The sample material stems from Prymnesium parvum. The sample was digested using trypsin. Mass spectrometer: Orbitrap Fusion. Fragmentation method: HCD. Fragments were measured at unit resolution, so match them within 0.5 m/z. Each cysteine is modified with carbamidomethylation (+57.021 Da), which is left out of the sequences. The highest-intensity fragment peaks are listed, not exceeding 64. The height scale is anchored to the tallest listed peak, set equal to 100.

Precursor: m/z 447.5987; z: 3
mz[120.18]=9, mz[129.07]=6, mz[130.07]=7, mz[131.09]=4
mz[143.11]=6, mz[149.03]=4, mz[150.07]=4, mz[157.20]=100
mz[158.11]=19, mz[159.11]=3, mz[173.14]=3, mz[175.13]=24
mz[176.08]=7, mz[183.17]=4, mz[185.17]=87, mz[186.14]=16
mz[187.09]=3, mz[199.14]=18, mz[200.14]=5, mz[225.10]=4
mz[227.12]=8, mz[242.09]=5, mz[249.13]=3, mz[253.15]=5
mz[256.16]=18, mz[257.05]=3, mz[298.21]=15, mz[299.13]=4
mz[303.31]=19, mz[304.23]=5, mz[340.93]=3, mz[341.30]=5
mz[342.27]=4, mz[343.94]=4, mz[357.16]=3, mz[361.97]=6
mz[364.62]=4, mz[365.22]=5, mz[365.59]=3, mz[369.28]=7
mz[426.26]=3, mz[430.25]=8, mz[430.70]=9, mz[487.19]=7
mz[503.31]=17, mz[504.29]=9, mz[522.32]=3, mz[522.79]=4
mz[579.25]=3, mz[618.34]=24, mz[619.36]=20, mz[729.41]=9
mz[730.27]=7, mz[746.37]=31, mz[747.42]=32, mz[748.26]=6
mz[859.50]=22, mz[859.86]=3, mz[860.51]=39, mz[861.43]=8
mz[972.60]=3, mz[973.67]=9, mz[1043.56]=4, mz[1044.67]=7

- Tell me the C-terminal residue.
  Arginine (R)

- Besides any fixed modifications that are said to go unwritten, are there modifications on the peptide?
  No reportable modification.

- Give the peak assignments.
  175.13 = y_1, 303.31 = y_2, 503.31 = y_4, 618.34 = y_5, 746.37 = y_6, 859.50 = y_7, 430.70 = y_7^2+, 972.60 = y_8, 1043.56 = y_9, 522.32 = y_9^2+, 185.17 = b_2, 298.21 = b_3, 369.28 = b_4, 729.41 = y_6-NH3, 157.20 = a_2, 341.30 = a_4

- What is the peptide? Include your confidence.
  LALAIIQDAEKR
Reliability: very strong, 99%

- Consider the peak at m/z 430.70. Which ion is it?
  The m/z 430.70 peak is y_7^2+, meaning the last 7 residues (IQDAEKR), charge 2+.